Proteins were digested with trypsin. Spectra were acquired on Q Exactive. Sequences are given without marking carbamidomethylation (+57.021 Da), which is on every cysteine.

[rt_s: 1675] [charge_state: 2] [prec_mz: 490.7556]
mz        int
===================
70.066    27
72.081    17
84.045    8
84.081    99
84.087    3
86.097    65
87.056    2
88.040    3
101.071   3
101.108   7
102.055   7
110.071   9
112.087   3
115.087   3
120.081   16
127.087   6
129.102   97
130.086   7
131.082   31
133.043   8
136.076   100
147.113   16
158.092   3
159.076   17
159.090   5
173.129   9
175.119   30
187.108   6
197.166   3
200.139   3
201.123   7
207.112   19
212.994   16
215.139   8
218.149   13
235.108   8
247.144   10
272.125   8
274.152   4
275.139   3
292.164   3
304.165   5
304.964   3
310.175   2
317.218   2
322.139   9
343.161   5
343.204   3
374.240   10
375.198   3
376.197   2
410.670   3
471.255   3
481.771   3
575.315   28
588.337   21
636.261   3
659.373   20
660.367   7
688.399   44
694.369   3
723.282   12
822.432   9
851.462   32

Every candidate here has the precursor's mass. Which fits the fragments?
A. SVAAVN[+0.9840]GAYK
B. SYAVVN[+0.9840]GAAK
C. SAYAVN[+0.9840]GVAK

Option C: SAYAVN[+0.9840]GVAK. The b and y ion matches total 3 for A, 4 for B and 9 for C.

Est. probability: 95%
Annotated peaks:
m/z 147.113: y1 +K
m/z 218.149: y2 +A
m/z 317.218: y3 +V
m/z 374.240: y4 +G
m/z 588.337: y6 +VN[+0.9840]
m/z 659.373: y7 +A
m/z 822.432: y8 +Y
m/z 159.076: b2 +SA
m/z 322.139: b3 +Y
m/z 129.102: y1-H2O
m/z 130.086: y1-NH3
m/z 200.139: y2-H2O
m/z 201.123: y2-NH3
m/z 131.082: a2
m/z 272.125: int VN[+0.9840]G
m/z 343.161: int AVN[+0.9840]G
m/z 72.081: immonium V
m/z 84.081: immonium K-NH3
m/z 101.108: immonium K
m/z 136.076: immonium Y